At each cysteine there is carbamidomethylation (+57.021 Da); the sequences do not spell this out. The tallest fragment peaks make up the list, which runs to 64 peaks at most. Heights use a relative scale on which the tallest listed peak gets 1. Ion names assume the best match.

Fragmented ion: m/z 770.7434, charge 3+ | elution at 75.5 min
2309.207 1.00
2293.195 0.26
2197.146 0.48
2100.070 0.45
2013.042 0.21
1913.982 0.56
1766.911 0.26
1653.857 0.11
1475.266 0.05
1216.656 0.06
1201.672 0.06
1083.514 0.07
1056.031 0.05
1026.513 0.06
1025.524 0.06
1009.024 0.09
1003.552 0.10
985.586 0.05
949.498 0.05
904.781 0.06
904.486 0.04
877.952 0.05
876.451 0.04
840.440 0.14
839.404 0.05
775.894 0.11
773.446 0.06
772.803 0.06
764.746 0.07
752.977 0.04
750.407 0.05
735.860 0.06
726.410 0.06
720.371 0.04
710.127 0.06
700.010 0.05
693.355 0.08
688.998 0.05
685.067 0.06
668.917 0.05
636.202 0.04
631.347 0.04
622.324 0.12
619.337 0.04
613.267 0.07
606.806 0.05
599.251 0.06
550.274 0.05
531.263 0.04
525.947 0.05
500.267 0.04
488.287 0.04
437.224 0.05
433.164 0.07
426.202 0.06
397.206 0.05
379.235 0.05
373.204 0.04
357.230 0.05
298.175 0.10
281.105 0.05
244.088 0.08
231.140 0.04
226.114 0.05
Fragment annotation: 622.324 y5, 693.355 y6, 840.440 y7, 1083.514 y9, 1766.911 y15, 1913.982 y16, 2013.042 y17, 2100.070 y18, 2197.146 y19, 298.175 b3, 985.586 b9, 379.235 b4-H2O, 726.410 b7-H2O, 1009.024 b18-H2O++, 764.746 parent-H2O+++, 631.347 int(PSVFLS)
Proposed peptide: LPSVFLSQLNKNEFAAFQEK (high, 98%)
PTMs: none
Monoisotopic mass: 2309.2056 Da
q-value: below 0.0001
Measured neutral mass: 2309.208 Da

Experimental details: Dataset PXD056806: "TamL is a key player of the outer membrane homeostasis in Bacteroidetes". The sample comes from Flavobacterium johnsoniae. The sample: medium: CYE medium. The digest was prepared with trypsin. Data were collected on timsTOF Pro.